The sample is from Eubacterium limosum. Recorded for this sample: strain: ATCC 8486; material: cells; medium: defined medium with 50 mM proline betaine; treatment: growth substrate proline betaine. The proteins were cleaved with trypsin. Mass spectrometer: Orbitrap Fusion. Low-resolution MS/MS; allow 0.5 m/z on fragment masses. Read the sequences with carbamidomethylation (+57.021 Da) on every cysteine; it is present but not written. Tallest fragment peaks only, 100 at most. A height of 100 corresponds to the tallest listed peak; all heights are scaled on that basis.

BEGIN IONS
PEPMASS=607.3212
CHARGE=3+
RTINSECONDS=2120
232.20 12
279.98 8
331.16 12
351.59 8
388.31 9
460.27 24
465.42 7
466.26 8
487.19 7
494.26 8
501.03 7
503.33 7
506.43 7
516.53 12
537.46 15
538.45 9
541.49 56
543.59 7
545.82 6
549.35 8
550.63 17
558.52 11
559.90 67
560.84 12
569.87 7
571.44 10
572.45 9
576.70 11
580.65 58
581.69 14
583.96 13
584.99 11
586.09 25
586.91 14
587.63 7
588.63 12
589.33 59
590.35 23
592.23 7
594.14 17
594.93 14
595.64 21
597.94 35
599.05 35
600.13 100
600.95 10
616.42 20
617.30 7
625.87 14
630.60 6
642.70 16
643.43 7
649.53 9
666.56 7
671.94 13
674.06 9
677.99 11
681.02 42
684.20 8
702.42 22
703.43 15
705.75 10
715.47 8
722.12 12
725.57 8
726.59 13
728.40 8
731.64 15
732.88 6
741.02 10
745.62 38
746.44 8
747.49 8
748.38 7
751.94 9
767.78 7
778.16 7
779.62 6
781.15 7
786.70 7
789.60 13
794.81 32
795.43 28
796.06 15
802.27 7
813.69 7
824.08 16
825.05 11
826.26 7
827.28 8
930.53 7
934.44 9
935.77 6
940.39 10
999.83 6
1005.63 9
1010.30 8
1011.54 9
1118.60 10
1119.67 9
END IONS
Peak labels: 232.20 y2; 331.16 y3; 460.27 y4; 503.33 b9(2+); 516.53 y9(2+); 559.90 b10(2+); 589.33 y5; 590.35 y5 M+1; 616.42 b11(2+); 681.02 b12(2+); 702.42 y6; 745.62 b13(2+); 789.60 b7; 794.81 b14(2+); 930.53 y8; 1005.63 b9; 1118.60 b10; 1119.67 b10 M+1
What it could be:
- KGEM[Oxidation]ITLTDLIEEVGR [confident, 99%]
PTMs: oxidation on M4; Theoretical neutral mass: 1818.9397 Da; Protein: Arginine--tRNA ligase (argS, A0ABT5USR9); Location: 397-412; Order not fixed by the main ion series: K1-L7, G15-R16